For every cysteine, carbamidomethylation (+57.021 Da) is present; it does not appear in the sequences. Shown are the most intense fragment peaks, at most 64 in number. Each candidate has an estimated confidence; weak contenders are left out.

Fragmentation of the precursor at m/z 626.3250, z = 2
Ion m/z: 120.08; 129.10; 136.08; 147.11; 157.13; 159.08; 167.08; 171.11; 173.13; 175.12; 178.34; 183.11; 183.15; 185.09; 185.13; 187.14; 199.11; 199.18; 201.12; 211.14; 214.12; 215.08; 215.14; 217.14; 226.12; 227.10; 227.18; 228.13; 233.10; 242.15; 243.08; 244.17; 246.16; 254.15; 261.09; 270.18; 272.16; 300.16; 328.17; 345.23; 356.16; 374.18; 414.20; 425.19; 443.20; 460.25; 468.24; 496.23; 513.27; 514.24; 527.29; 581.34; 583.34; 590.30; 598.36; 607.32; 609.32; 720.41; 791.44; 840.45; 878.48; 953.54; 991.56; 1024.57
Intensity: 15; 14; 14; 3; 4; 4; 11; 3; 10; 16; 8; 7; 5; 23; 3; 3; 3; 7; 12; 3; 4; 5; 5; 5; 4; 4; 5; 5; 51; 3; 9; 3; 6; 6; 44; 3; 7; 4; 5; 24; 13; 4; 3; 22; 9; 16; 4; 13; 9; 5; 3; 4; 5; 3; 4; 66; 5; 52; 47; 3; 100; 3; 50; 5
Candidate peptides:
- EMLSAIFDVAR (secure)
Mods: none | Molecular formula: C55H90N14O17S | Calculated mass: 1250.6329 Da | Precursor mass error: +2.0 ppm | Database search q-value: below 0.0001
Fragment ions:
mz,ion
120.08,imm. F
157.13,internal AI-CO
159.08,internal SA
171.11,internal VA
173.13,internal LS-CO
175.12,y1
183.11,internal LS-H2O
185.13,internal AI
201.12,internal LS
233.10,a2
243.08,b2-H2O
246.16,y2
254.15,internal LSA-H2O
261.09,b2
272.16,internal LSA
345.23,y3
356.16,b3-H2O
374.18,b3
443.20,b4-H2O
460.25,y4
514.24,b5-H2O
590.30,y5-NH3
607.32,y5
720.41,y6
791.44,y7
878.48,y8
991.56,y9

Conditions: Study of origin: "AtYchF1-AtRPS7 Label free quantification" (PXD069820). The sample under study is from Arabidopsis thaliana. Sample details: material: whole seedlings; time: 11 days old. Digest: trypsin. The peptide ions were fragmented by HCD; the mass spectrometer was Orbitrap Fusion Lumos.